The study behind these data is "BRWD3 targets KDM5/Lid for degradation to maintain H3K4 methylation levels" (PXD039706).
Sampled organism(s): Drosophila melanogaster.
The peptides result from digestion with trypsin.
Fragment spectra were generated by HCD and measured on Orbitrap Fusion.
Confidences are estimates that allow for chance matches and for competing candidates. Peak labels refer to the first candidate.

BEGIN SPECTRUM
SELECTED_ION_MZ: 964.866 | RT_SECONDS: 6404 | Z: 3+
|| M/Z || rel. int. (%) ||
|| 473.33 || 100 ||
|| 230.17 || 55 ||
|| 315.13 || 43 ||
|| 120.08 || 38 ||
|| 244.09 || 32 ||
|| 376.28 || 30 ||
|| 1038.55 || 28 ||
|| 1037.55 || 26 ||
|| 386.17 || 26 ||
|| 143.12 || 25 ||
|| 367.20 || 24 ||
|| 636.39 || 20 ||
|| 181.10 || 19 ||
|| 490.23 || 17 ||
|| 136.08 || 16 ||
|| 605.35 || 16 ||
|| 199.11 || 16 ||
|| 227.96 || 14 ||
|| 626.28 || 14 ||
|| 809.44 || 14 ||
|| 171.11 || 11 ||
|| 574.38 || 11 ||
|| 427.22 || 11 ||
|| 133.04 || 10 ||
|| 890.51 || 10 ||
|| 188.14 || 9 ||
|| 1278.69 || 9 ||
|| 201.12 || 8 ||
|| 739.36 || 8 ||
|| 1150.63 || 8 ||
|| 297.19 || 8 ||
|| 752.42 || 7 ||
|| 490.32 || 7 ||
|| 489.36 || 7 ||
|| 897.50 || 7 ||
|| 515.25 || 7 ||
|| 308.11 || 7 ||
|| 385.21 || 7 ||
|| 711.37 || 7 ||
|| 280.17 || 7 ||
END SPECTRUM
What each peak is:
y5: 490.23
b2: 490.32
b3: 605.35
b4: 752.42
b5: 809.44
b7: 1037.55
b8: 1150.63
b9: 1278.69
immonium F: 120.08
tag ion: 230.17
b7 iso1: 1038.55
Interpretation: (tmt)-FIDFGLDLQPTIDLIDK(tmt)P(ox)GGIM - moderate; (tmt)-FIDFGLDLQPTIDLIDK(tmt)PGGIM(ox) - very low
Too few site-determining ions to place the modification firmly.
Precursor neutral mass: 2891.576 Da